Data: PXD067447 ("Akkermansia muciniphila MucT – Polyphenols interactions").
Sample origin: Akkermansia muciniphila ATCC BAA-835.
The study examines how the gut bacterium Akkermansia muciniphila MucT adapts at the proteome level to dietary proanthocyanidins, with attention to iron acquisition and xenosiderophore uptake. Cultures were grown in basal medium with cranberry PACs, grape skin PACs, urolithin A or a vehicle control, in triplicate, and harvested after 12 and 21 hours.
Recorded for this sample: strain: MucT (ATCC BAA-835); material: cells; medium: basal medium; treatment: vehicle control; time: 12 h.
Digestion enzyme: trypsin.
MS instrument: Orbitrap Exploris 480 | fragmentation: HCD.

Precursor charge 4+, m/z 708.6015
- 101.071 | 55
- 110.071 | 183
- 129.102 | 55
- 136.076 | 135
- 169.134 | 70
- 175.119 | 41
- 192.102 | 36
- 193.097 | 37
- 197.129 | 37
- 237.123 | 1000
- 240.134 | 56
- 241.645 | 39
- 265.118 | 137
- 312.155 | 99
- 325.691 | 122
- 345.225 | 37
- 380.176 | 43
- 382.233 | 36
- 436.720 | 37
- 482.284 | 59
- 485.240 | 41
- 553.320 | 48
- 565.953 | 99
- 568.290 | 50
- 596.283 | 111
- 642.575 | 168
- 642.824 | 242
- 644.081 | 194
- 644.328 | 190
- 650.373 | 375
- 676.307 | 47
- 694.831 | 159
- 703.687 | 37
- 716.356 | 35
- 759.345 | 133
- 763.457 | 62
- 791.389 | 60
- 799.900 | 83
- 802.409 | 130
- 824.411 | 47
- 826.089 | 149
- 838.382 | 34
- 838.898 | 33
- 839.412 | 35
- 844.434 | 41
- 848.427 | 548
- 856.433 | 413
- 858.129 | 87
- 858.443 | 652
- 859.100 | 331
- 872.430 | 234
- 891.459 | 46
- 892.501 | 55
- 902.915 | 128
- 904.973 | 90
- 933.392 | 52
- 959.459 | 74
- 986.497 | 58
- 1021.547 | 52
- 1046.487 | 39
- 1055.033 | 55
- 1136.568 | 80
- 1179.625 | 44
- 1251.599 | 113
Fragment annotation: y(1) +R = 175.119, y(3) +VA = 345.225, y(4) +H = 482.284, y(4)++ = 241.645, y(5) +A = 553.320, y(6) +P = 650.373, y(6)++ = 325.691, y(7) +L = 763.457, y(7)++ = 382.233, y(8) +E = 892.501, y(9) +E = 1021.547, y(10) +D = 1136.568, y(11) +D = 1251.599, y(12)++ +H = 694.831, y(14)++ +PL = 799.900, y(16)++ +LP = 904.973, y(17)++ +Y = 986.497, y(18)++ +H = 1055.033, y(18)+++ = 703.687, y(22)+++ = 856.433, y(22)++++ = 642.575, b(2) +TY = 265.118, y(14)-NH3++ = 791.389, b(14)-H2O++ = 839.412, a(2) = 237.123, internal PV-CO = 169.134, internal PV = 197.129, internal PVD = 312.155, internal PVDFH = 596.283, internal PVDFHY = 759.345, imm H = 110.071, imm Y = 136.076, y(22)++++ isotope = 642.824
Proposed sequence: TYPVDFHYLPPLHDDEELPAHVAR
ID confidence: high
Modified residues: none
Chemical formula: C131H187N33O38
Theoretical neutral mass: 2830.3715 Da
Precursor mass error: +1.9 ppm
Share of listed intensity explained: 55%
Taxon: Akkermansia muciniphila
Neutral mass: 2830.377 Da
Order not shown by the fragments: T1-Y2, P3-F6, L9-P10, P11-L12, V22-A23